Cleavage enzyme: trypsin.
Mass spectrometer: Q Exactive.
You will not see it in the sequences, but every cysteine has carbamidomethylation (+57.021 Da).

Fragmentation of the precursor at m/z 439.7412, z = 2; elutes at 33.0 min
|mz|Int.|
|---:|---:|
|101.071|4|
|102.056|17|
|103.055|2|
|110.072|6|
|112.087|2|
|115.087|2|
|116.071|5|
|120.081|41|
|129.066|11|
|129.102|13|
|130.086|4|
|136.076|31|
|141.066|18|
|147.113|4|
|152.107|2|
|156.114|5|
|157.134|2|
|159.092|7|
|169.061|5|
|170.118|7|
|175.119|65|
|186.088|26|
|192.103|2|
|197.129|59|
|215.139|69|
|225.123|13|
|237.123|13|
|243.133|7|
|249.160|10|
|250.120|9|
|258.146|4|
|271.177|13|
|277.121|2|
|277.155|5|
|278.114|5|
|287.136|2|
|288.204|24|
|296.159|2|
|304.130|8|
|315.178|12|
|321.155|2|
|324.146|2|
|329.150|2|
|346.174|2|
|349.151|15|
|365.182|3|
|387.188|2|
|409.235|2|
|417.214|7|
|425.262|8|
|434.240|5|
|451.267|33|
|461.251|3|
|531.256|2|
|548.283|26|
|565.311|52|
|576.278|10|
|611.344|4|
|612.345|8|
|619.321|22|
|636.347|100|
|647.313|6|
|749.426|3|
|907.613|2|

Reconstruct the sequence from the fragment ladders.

Given a precursor m/z of 439.7412 and a charge of 2+, the neutral mass equals 877.468 Da.

We read the y series from the C-terminus, starting from water plus a proton (19.018):
y1 175.119: +156.101 = R
y2 288.204: +113.085 = L/I
y3 451.267: +163.063 = Y
y4 565.311: +114.044 = N
y5 636.347: +71.036 = A
y6 749.426: +113.079 = L/I
Beyond the last y ion, up to the whole peptide (MH+): 129.05 = E

With a calculated mass of 877.466 Da, ELANYIR is the matched peptide. The ladders do not distinguish L from I.

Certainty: 99%
Ions assigned: 636.347 is y5, 215.139 is a2, 175.119 is y1, 565.311 is y4, 451.267 is y3, 136.076 is immonium Y, 186.088 is AN internal, 548.283 is y4-NH3, 288.204 is y2, 619.321 is y5-NH3, 102.056 is a1, 349.151 is ANY internal, 225.123 is b2-H2O, 271.177 is y2-NH3, 249.160 is YI-CO internal, 250.120 is NY-CO internal, 243.133 is b2, 278.114 is NY internal, 434.240 is y3-NH3, 277.155 is YI internal, 749.426 is y6, 296.159 is b3-H2O, 112.087 is immonium R-NH3